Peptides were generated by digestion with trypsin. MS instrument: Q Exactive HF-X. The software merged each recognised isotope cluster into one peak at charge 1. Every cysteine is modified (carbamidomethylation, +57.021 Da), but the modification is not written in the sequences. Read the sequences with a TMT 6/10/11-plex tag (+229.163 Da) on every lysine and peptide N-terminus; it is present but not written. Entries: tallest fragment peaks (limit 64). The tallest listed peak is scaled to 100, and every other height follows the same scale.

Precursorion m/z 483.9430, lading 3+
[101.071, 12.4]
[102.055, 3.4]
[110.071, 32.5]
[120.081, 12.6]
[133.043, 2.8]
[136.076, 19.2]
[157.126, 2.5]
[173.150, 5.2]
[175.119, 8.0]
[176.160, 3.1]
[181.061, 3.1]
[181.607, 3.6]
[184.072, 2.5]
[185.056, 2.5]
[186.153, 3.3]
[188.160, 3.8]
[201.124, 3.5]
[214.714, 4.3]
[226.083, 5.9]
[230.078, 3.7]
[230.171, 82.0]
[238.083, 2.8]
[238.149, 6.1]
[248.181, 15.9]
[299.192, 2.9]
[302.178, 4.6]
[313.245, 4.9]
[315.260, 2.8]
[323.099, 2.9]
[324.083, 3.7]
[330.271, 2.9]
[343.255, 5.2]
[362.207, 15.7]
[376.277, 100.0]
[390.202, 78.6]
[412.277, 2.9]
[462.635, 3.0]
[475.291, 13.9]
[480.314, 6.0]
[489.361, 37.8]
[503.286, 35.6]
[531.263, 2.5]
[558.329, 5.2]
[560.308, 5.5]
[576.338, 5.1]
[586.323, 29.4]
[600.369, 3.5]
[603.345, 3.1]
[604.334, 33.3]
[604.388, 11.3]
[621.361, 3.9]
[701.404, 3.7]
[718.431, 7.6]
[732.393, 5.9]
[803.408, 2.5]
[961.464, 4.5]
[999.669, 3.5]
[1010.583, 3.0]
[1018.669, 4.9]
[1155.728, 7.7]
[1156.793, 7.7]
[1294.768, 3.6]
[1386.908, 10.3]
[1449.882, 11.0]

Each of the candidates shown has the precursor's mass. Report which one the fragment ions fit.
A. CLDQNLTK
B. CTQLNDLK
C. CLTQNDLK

C, namely CLTQNDLK. Count the b and y ions that match: 3 for A, 7 for B and 9 for C.

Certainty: confident, 99%
Assigned peaks: 376.277 = y1 | 489.361 = y2 | 604.388 = y3 | 718.431 = y4 | 390.202 = b1 | 503.286 = b2 | 604.334 = b3 | 732.393 = b4 | 961.464 = b6 | 701.404 = y4-NH3 | 586.323 = b3-H2O | 362.207 = a1 | 475.291 = a2 | 576.338 = a3 | 230.078 = internal-ND | 101.071 = immonium Q | 133.043 = immonium C(cam) | 230.171 = tag ion